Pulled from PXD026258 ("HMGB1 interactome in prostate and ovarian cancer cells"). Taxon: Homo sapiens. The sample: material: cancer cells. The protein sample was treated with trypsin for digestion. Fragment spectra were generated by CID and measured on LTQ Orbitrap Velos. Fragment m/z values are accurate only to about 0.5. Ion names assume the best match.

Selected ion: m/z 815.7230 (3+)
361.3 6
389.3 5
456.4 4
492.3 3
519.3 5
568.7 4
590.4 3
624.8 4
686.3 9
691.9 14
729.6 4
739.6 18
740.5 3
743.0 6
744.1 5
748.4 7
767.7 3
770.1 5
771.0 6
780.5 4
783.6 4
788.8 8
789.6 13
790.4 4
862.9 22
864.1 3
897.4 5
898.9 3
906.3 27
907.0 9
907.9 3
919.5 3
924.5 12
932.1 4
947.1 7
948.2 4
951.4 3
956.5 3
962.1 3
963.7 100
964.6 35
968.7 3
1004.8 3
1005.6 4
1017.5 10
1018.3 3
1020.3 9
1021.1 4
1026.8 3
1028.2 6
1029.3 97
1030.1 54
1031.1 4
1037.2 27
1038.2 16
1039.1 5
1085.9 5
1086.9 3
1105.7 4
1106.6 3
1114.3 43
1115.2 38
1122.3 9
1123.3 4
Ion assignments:
m/z 389.3: b_4
m/z 519.3: y_5
m/z 624.8: y_11++
m/z 686.3: y_7-NH3 or y_18+++
m/z 739.6: y_13++
m/z 862.9: y_15++ or b_15-H2O++
m/z 906.3: y_16++
m/z 951.4: b_9-NH3
m/z 963.7: y_17++
m/z 1020.3: y_18-H2O++ or y_18-NH3++
m/z 1029.3: y_18++
m/z 1114.3: y_20++
Peptide matches:
- AM(ox)GIMN(deam)SFVNDIFERIAGEASR: 0.40
- AM(ox)GIMNSFVN(deam)DIFERIAGEASR: 0.40
Positional isomers that this scan does not fully resolve.